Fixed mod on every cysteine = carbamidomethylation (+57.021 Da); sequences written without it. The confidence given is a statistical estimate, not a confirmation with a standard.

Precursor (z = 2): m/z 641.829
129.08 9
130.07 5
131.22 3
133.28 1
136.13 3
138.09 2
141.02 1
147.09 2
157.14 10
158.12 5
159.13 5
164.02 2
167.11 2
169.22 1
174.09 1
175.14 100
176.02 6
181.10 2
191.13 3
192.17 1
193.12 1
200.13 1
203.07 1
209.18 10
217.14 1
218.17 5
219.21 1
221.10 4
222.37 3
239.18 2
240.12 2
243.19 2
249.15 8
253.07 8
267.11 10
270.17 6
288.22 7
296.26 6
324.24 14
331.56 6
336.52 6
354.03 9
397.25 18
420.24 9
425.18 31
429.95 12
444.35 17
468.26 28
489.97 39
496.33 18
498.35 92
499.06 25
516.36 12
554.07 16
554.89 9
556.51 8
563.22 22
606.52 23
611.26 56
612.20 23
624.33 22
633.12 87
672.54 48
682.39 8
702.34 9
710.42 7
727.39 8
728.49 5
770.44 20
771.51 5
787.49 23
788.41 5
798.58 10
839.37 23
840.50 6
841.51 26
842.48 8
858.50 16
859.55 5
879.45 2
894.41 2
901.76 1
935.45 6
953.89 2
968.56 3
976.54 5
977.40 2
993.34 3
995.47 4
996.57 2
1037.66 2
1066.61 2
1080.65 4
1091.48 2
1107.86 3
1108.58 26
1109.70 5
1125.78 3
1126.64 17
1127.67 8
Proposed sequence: ASEHADVEIRR 99%
Modifications: none | Cleavages seen: 9 of 10 | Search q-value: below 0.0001 | Precursor neutral mass: 1281.643 Da
Peak identities: y1 (175.14); y8^2+ (498.35); parent-H2O^2+ (633.12); b6 (611.26); y5 (672.54); b4 (425.18); a5 (468.26); y7-NH3 (841.51); b10 (1108.58); b6 13C (612.20); y6 (787.49); b8 (839.37); y10^2+ (606.52); y6-NH3 (770.44); b5 (496.33); a4 (397.25); y3 (444.35); y7 (858.50); y7^2+ (429.95); y1-H2O (157.14); b8^2+ (420.24); y7-NH3 13C (842.48); a7 (682.39); b7 (710.42); b3 (288.22); b3-H2O (270.17); y6-NH3 13C (771.51); b10 13C (1109.70); y7 13C (859.55); b2 (159.13); y6 13C (788.41); y8 (995.47); y8 13C (996.57); b10-NH3 (1091.48)

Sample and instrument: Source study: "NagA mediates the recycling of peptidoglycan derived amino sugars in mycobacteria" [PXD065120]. The biological material was derived from Mycolicibacterium smegmatis. Experimental condition: material: whole cells; medium: Middlebrook 7H9; time: mid-exponential phase (OD600 0.8); genotype: wild type. Enzymatic digestion was performed using trypsin. MS/MS acquired on Orbitrap Fusion. MS2 resolution: low (0.5 m/z tolerance).